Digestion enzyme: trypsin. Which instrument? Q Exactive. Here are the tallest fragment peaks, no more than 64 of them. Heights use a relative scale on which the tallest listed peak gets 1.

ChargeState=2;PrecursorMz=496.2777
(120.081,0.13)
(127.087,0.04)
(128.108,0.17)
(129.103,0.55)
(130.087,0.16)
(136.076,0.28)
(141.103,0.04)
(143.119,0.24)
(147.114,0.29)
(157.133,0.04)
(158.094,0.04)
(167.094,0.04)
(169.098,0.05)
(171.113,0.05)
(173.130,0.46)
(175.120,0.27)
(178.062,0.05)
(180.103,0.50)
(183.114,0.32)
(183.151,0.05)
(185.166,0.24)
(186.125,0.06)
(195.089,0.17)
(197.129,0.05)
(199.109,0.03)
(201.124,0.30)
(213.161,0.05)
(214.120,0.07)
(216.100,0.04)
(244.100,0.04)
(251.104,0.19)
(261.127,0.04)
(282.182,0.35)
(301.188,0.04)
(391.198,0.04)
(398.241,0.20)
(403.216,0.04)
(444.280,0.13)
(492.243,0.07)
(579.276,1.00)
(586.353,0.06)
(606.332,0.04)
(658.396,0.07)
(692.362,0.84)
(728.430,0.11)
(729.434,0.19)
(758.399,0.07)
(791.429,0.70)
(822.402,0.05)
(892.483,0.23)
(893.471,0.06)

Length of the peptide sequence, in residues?
9 residues.

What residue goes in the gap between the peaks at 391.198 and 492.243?
The residue matching the gap of 101.045 is threonine (T), residue mass 101.048.

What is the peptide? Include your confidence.
VTVISTSER
Estimated probability: 0.99
Lower-ranked matches: none found

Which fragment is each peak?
{"175.120": "y1", "391.198": "y3", "492.243": "y4", "579.276": "y5", "692.362": "y6", "791.429": "y7", "892.483": "y8", "201.124": "b2", "158.094": "y1-NH3", "183.114": "b2-H2O", "282.182": "b3-H2O", "173.130": "a2", "185.166": "int(VI-CO)", "213.161": "int(VI)"}

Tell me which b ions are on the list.
b2.

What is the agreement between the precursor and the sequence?
That is an error of +6.3 ppm, since the calculated m/z is 496.2746.

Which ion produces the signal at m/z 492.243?
m/z 492.243 corresponds to y4, i.e. the last 4 residues (TSER), charge 1+.